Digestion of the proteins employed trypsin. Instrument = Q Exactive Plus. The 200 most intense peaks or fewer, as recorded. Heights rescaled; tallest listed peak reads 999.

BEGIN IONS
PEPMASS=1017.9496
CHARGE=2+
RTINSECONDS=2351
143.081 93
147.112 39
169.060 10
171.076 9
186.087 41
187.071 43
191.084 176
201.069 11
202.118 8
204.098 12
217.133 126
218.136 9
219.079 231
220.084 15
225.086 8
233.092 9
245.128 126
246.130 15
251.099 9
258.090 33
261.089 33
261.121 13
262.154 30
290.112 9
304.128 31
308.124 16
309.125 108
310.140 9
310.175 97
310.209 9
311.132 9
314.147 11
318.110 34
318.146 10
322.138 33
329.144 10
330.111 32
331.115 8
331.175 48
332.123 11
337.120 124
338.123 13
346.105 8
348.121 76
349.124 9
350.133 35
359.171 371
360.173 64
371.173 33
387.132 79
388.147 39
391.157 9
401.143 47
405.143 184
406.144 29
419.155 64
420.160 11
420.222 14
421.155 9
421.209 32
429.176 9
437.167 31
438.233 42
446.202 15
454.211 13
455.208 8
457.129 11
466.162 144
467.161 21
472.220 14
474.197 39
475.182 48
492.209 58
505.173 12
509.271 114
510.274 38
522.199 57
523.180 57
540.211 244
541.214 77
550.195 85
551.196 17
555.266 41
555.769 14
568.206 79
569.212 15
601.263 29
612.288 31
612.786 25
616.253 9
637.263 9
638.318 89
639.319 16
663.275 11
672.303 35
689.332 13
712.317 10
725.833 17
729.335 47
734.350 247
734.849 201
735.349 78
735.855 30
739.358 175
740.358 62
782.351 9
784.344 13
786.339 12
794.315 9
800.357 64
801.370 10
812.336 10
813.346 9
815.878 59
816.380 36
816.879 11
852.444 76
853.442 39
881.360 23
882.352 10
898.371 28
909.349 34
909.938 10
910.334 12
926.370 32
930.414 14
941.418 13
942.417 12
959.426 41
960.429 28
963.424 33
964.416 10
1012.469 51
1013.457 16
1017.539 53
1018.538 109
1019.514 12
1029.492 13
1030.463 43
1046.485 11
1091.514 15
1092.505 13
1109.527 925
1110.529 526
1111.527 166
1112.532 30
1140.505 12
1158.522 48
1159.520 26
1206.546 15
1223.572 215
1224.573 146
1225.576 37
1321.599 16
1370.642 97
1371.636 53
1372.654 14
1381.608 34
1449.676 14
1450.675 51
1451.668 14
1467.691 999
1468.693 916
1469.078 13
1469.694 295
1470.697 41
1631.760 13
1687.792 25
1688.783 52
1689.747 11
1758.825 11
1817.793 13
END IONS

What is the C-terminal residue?
Lysine, K.

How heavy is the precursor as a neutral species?
The calculation (m/z − 1.00728) × 2 returns 2033.885 Da.

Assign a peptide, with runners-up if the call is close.
SMQ[+0.9840]GYPFNPC[+57.0215]LTEAQYK
P(correct): 99%

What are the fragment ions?
147.112 = y1; 187.071 = internal Q[+0.9840]G; 191.084 = a2; 201.069 = b2-H2O; 217.133 = internal PF-CO; 218.136 = internal PF-CO isotope; 219.079 = b2; 220.084 = b2 isotope; 245.128 = internal PF; 246.130 = internal PF isotope; 258.090 = internal PC[+57.0215]; 261.089 = internal MQ[+0.9840]; 261.121 = internal YP; 310.175 = y2; 311.132 = internal EAQ-H2O; 318.110 = internal MQ[+0.9840]G; 318.146 = internal GYP; 329.144 = internal EAQ; 330.111 = b3-H2O; 331.115 = b3-H2O isotope; 348.121 = b3; 349.124 = b3 isotope; 350.133 = internal Q[+0.9840]GY; 359.171 = internal PFN; 360.173 = internal PFN isotope; 371.173 = internal PC[+57.0215]L; 387.132 = b4-H2O; 405.143 = b4; 406.144 = b4 isotope; 420.222 = y3-H2O; 421.209 = y3-NH3; 438.233 = y3; 472.220 = internal PC[+57.0215]LT; 492.209 = internal EAQY; 509.271 = y4; 510.274 = y4 isotope; 540.211 = a5; 541.214 = a5 isotope; 550.195 = b5-H2O; 551.196 = b5-H2O isotope; 555.266 = y9(2+); 555.769 = y9(2+) isotope; 568.206 = b5; 569.212 = b5 isotope; 601.263 = internal PC[+57.0215]LTE; 612.288 = y10(2+); 612.786 = y10(2+) isotope; 616.253 = internal PFNPC[+57.0215]; 638.318 = y5; 639.319 = y5 isotope; 672.303 = internal PC[+57.0215]LTEA; 725.833 = y12-NH3(2+); 729.335 = internal PFNPC[+57.0215]L; 734.350 = y12(2+); 734.849 = y12(2+) isotope; 735.349 = y12(2+) 2nd isotope; 735.855 = y12(2+) 3rd isotope; 739.358 = y6; 740.358 = y6 isotope; 794.315 = b7-H2O; 815.878 = y13(2+); 816.380 = y13(2+) isotope; 816.879 = y13(2+) 2nd isotope; 852.444 = y7; 853.442 = y7 isotope; 898.371 = a8; 909.349 = b8-NH3; 926.370 = b8; 1012.469 = y8; 1091.514 = y9-H2O; 1109.527 = y9; 1110.529 = y9 isotope; 1111.527 = y9 2nd isotope; 1112.532 = y9 3rd isotope; 1206.546 = y10-NH3; 1223.572 = y10; 1224.573 = y10 isotope; 1225.576 = y10 2nd isotope; 1370.642 = y11; 1371.636 = y11 isotope; 1449.676 = y12-H2O; 1450.675 = y12-NH3; 1451.668 = y12-NH3 isotope; 1467.691 = y12; 1468.693 = y12 isotope; 1469.694 = y12 2nd isotope; 1470.697 = y12 3rd isotope

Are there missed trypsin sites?
No site was missed.

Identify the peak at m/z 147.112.
At m/z 147.112: y1, corresponding to the last residue (K), charge 1+.